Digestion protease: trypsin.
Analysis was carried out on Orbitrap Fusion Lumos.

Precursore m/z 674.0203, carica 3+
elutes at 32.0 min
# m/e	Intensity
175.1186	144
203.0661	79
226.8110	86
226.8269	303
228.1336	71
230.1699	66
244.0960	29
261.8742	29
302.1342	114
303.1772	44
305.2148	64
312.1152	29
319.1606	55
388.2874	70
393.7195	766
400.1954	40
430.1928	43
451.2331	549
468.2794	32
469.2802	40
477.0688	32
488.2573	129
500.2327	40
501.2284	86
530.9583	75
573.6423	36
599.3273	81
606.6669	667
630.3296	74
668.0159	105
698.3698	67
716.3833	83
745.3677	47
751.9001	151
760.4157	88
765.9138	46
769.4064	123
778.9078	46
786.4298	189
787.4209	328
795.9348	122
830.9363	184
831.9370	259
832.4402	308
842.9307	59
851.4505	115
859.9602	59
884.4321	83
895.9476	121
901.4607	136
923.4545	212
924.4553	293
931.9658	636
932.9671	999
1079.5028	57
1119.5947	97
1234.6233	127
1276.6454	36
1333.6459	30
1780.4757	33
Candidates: {"SDVQAAK(+304.21)DDAARANQR": "99%"}
Share of listed intensity explained: 52%
Cleavages seen: 9 of 15
Precursor neutral mass: 2019.039 Da
Stretches of unproven order: S1-D2, A6-D8, A10-R12, A13-N14
Peak identities: 175.12 is y1, 203.07 is b2, 228.13 is int. VQ, 302.13 is b3, 303.18 is y2, 305.21 is intact tag, 393.72 is y7^2, 400.20 is y3-NH3, 430.19 is b4, 451.23 is y8^2, 488.26 is y4, 500.23 is y9-NH3^2, 501.23 is b5, 573.64 is y13^3, 606.67 is y14^3, 668.02 is precursor-H2O^3, 698.37 is y6-NH3, 716.38 is y10-NH3^2, 751.90 is y11-NH3^2, 760.42 is y11^2, 769.41 is y7-NH3, 786.43 is y7, 787.42 is y12-NH3^2, 795.93 is y12^2, 851.45 is y13-NH3^2, 859.96 is y13^2, 884.43 is y8-NH3, 901.46 is y8, 1119.59 is b8, 1234.62 is b9